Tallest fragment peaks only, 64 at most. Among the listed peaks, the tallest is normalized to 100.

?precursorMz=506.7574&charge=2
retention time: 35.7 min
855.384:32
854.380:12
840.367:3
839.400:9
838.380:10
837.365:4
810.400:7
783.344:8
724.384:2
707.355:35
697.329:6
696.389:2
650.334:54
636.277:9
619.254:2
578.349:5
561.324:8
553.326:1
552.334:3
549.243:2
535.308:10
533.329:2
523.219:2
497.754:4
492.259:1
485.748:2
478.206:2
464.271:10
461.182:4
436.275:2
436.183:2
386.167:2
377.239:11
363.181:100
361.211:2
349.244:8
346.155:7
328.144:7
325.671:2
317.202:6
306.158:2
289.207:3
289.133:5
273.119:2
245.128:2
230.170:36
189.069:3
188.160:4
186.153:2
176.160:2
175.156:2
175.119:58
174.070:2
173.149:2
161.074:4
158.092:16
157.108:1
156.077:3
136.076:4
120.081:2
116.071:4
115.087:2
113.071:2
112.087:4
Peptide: (tmt)-FSADGMR (firm, 99%)
Mods: a TMT 6/10/11-plex tag on the N-terminus | Chemical formula: C40[13C]4H70N11[15N]O13S | Theoretical neutral mass: 1011.5011 Da | Mass error: -0.8 ppm | Share of listed intensity explained: 69% | Backbone bonds with an ion: 6 of 6
Fragment ions: 112.087 (imm. R-NH3), 120.081 (imm. F), 157.108 (y1-H2O), 158.092 (y1-NH3), 161.074 (int GM-CO), 175.119 (y1), 189.069 (int GM), 230.170 (intact tag), 289.133 (y2-NH3), 306.158 (y2), 346.155 (y3-NH3), 349.244 (a1), 363.181 (y3), 377.239 (b1), 436.275 (a2), 461.182 (y4-NH3), 464.271 (b2), 478.206 (y4), 497.754 (p-H2O 2+), 535.308 (b3), 549.243 (y5), 619.254 (y6-NH3), 636.277 (y6), 650.334 (b4), 707.355 (b5)

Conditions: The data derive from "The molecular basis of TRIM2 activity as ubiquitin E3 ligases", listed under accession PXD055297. The study covers Homo sapiens and Mus musculus. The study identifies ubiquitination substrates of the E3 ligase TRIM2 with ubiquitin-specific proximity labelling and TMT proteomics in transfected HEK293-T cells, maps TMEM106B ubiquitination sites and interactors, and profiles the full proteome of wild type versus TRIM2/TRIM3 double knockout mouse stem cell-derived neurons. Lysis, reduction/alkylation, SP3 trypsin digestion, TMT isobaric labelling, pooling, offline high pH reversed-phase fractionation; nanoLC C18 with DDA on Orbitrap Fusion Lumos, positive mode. Proteolysis: trypsin. The method of fragmentation was HCD.